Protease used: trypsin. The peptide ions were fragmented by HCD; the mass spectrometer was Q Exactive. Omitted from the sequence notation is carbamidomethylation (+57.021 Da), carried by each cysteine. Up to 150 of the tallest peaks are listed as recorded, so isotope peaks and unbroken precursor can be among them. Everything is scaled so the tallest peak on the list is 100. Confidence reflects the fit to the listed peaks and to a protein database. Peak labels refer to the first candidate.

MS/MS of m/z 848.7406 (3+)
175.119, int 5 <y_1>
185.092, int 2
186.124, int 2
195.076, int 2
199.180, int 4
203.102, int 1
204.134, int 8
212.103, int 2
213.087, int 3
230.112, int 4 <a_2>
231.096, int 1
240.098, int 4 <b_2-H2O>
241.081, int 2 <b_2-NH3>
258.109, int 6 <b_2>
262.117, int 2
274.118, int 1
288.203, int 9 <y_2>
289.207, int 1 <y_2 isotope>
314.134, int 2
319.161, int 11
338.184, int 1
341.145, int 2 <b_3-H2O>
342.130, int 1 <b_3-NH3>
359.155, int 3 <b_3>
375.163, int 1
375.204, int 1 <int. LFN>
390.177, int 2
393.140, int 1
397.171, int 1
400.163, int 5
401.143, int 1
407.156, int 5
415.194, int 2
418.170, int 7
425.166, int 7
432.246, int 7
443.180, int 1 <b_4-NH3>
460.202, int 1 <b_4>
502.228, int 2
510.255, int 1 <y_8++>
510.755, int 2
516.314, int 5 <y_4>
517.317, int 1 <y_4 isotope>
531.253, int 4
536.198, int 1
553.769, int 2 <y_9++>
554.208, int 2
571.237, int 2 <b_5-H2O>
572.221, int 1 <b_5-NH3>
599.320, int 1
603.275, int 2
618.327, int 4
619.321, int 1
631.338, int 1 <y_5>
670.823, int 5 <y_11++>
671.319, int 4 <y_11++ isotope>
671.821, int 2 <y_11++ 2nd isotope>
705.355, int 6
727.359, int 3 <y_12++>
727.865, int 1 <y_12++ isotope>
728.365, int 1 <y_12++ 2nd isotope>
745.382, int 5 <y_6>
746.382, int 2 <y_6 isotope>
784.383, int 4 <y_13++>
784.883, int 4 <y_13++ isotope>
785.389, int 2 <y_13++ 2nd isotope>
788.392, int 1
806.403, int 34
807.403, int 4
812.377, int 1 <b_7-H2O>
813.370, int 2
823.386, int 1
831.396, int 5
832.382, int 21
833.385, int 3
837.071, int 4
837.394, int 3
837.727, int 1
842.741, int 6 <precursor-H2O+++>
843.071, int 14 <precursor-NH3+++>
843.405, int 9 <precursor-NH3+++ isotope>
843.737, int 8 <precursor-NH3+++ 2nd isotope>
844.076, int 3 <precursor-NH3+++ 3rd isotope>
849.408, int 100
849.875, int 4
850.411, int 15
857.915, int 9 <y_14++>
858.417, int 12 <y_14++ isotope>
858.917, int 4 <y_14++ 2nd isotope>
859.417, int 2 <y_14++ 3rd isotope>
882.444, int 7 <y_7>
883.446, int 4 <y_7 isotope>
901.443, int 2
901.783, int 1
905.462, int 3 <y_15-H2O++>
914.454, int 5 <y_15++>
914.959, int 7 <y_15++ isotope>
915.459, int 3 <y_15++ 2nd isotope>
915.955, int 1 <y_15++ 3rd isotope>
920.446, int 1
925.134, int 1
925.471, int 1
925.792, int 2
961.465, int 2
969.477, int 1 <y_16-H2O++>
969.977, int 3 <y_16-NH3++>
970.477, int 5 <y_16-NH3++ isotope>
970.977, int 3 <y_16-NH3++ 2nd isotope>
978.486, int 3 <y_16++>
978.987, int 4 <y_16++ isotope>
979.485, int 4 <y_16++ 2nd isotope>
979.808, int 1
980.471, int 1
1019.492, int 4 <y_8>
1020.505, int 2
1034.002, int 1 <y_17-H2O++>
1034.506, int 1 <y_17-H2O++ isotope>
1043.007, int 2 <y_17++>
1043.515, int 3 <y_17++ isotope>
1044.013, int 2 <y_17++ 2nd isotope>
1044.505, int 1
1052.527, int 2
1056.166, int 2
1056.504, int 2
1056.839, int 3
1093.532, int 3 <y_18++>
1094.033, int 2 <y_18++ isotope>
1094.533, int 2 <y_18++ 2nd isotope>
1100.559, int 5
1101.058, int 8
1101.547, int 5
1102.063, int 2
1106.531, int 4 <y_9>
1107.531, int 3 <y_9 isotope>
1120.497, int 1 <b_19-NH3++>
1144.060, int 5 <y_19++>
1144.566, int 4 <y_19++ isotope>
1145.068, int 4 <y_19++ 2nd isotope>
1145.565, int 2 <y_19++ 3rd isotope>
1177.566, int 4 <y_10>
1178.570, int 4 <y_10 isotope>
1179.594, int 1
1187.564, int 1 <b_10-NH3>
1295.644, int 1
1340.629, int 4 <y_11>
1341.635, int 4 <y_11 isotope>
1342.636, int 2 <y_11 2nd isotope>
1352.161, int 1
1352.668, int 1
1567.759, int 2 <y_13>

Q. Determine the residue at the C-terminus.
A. R = arginine.

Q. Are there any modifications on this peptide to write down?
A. Nope.

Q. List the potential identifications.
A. {"QETTEQLFNIYASHHNDVEIR": "99%"}

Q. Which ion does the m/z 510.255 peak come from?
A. At m/z 510.255 the ion is y_8++, which denotes the last 8 residues (HHNDVEIR), charge 2+.